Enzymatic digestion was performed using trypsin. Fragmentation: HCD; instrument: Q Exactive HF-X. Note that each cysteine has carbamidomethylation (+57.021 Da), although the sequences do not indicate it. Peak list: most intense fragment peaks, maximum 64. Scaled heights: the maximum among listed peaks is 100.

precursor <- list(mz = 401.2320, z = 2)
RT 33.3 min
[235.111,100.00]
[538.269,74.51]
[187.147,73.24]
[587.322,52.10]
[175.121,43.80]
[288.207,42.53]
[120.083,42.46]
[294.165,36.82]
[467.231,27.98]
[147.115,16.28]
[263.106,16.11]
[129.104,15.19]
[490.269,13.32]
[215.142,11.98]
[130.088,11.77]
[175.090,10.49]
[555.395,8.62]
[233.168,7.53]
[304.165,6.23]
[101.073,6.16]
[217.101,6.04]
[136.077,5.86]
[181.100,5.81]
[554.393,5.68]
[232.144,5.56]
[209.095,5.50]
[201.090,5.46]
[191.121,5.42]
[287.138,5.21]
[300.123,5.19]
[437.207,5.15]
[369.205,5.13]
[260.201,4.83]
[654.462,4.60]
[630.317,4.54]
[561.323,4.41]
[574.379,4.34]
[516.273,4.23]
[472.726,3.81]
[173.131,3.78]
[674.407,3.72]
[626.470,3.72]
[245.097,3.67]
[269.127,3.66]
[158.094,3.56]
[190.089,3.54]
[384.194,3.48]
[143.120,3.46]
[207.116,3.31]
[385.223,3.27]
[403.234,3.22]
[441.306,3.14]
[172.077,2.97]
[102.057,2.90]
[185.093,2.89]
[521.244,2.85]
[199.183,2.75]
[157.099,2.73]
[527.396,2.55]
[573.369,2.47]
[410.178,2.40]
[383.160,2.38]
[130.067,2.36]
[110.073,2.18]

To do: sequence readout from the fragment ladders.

The precursor at m/z 401.2320, charge 2+, has a neutral mass of 800.449 Da.

y ladder as read from the C-terminus, with water plus a proton (19.018) as the base:
y1 175.121: +156.103 = R
y2 288.207: +113.086 = L/I
y3 403.234: +115.027 = D
y4 490.269: +87.035 = S
y5 587.322: +97.053 = P
Interval from the last y ion to the full peptide (MH+): 214.13 = maybe L/I + T; order not shown

The steps fix (214.13 Da)PSDLR, where a mass stands for residues that they leave open. Leu and Ile weigh the same, so both are written L.

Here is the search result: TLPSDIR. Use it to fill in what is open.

214.13 = TL (calculated 214.132)
Calculated mass 800.439 Da; observed 800.449 Da.

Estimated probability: 98%
Fragment ions:
- a2, 187.147
- y5, 587.322
- y1, 175.121
- y2, 288.207
- y5++, 294.165
- y4, 490.269
- b2, 215.142
- int PSD, 300.123
- y1-NH3, 158.094
- y3-H2O, 385.223
- y3, 403.234